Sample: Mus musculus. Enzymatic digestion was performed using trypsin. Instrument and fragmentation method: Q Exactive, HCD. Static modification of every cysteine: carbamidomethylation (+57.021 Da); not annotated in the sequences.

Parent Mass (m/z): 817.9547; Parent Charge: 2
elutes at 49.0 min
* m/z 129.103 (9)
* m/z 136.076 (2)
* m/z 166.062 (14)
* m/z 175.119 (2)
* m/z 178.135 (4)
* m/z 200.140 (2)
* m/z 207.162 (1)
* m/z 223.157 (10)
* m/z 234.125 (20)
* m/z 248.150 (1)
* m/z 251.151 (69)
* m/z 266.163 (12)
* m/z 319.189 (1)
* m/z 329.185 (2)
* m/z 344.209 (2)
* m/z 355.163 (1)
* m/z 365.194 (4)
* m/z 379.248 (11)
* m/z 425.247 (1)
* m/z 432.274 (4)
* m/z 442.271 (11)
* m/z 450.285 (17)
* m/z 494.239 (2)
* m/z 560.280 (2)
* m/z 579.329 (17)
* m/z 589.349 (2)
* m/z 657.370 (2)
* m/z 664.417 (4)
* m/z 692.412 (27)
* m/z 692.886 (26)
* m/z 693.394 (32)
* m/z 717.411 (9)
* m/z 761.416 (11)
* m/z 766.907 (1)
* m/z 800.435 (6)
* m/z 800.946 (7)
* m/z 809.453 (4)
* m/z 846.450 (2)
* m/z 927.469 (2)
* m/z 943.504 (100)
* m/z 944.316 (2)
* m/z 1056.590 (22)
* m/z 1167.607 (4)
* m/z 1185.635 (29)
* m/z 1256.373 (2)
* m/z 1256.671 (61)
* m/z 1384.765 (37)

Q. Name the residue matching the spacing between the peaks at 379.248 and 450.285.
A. The spacing comes out at 71.037. That corresponds to alanine (A), residue mass 71.037.

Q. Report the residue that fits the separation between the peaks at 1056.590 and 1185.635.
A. Between the peaks lies a gap of 129.045, matching glutamate (E), for which the residue mass is 129.043.

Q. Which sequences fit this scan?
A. LHKAEIPEQFGPIR
Confidence: 0.99

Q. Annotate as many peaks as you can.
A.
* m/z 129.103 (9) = n/a
* m/z 136.076 (2) = n/a
* m/z 166.062 (14) = n/a
* m/z 175.119 (2) = y1
* m/z 178.135 (4) = n/a
* m/z 200.140 (2) = internal KA
* m/z 207.162 (1) = n/a
* m/z 223.157 (10) = a2
* m/z 234.125 (20) = n/a
* m/z 248.150 (1) = n/a
* m/z 251.151 (69) = b2
* m/z 266.163 (12) = internal HK
* m/z 319.189 (1) = n/a
* m/z 329.185 (2) = internal KAE
* m/z 344.209 (2) = n/a
* m/z 355.163 (1) = internal PEQ
* m/z 365.194 (4) = n/a
* m/z 379.248 (11) = b3
* m/z 425.247 (1) = n/a
* m/z 432.274 (4) = b4-H2O
* m/z 442.271 (11) = internal KAEI
* m/z 450.285 (17) = b4
* m/z 494.239 (2) = n/a
* m/z 560.280 (2) = n/a
* m/z 579.329 (17) = b5
* m/z 589.349 (2) = y5
* m/z 657.370 (2) = n/a
* m/z 664.417 (4) = a6
* m/z 692.412 (27) = b6
* m/z 692.886 (26) = y12++
* m/z 693.394 (32) = y12++ isotope
* m/z 717.411 (9) = y6
* m/z 761.416 (11) = y13++
* m/z 766.907 (1) = n/a
* m/z 800.435 (6) = n/a
* m/z 800.946 (7) = n/a
* m/z 809.453 (4) = p-NH3++
* m/z 846.450 (2) = y7
* m/z 927.469 (2) = n/a
* m/z 943.504 (100) = y8
* m/z 944.316 (2) = n/a
* m/z 1056.590 (22) = y9
* m/z 1167.607 (4) = n/a
* m/z 1185.635 (29) = y10
* m/z 1256.373 (2) = n/a
* m/z 1256.671 (61) = y11
* m/z 1384.765 (37) = y12